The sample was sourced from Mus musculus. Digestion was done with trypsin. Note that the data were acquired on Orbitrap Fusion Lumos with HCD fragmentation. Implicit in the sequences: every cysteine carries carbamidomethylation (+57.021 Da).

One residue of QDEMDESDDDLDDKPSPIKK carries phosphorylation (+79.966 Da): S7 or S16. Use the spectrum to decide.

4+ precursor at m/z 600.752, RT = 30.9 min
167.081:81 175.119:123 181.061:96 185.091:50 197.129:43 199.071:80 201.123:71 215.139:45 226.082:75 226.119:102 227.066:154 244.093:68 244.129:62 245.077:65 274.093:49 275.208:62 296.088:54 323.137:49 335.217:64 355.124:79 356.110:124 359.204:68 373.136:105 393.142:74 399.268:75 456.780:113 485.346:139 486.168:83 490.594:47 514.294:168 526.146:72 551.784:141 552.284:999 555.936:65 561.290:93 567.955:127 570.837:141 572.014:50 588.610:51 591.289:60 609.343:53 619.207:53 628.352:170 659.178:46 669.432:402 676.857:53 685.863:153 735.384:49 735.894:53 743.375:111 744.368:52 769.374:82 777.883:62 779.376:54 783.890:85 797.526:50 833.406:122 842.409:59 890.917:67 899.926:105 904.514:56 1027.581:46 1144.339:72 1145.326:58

The modified residue is S7: QDEMDES(ph)DDDLDDKPSPIKK. Looking at y9^2 at 514.294, y11^2 at 628.352 and y6 at 669.432, the match is with S7, not with S16.

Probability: 99%
Marked peaks: 275.208 y2 +KK; 485.346 y4 +PI; 669.432 y6 +PS; 335.217 y6^2; 797.526 y7 +K; 399.268 y7^2; 456.780 y8^2 +D; 1027.581 y9 +D; 514.294 y9^2; 570.837 y10^2 +L; 628.352 y11^2 +D; 685.863 y12^2 +D; 743.375 y13^2 +D; 244.093 b2 +QD; 373.136 b3 +E; 619.207 b5 +MD; 676.857 y12-H2O^2; 777.883 y14-H3PO4^2; 842.409 y15-H3PO4^2; 899.926 y16-H3PO4^2; 226.082 b2-H2O; 227.066 b2-NH3; 355.124 b3-H2O; 356.110 b3-NH3; 486.168 b4-H2O; 167.081 internal-PS-H2O; 185.091 internal-PS; 244.129 internal-DK; 245.077 internal-DE